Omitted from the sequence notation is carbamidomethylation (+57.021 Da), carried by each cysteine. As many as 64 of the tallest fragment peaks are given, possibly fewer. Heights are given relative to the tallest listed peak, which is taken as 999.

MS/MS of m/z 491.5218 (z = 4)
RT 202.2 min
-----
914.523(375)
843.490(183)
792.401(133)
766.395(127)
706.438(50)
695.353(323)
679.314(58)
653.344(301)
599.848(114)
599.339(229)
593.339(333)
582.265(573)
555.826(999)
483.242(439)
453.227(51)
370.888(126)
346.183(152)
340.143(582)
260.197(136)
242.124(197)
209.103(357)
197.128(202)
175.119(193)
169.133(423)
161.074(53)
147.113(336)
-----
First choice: MAHIELASPVAHIWFLK (confidence 0.99)
PTMs: none | Precursor error: +1.6 ppm | Explained intensity: 77% | Source protein: DNA-directed RNA polymerase subunit beta' (rpoC, Q88QP1) | Residues: 102-118 | Species: Pseudomonas putida | Observed mass: 1962.058 Da | Order taken from the database: M1-H3, P9-V10, W14-F15
Peak assignments:
-----
914.523(375) y7
843.490(183) y6
792.401(133) unassigned
766.395(127) b7
706.438(50) y5
695.353(323) b6
679.314(58) unassigned
653.344(301) unassigned
599.848(114) unassigned
599.339(229) y10²⁺
593.339(333) y4
582.265(573) b5
555.826(999) y9²⁺
483.242(439) unassigned
453.227(51) b4
370.888(126) y9³⁺
346.183(152) unassigned
340.143(582) b3
260.197(136) y2
242.124(197) unassigned
209.103(357) internal AH
197.128(202) internal PV
175.119(193) unassigned
169.133(423) internal PV-CO
161.074(53) unassigned
147.113(336) y1
-----

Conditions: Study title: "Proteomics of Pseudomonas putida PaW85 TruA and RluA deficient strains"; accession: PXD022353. The sample analysed here came from Pseudomonas putida KT2440. Sample conditions: strain: PaW85 (KT2440 isogenic); material: whole cells; genotype: rluA deletion; medium: M9 glucose + casamino acids; time: mid-log phase. Enzymatic digestion was performed using trypsin. Instrument = LTQ Orbitrap XL.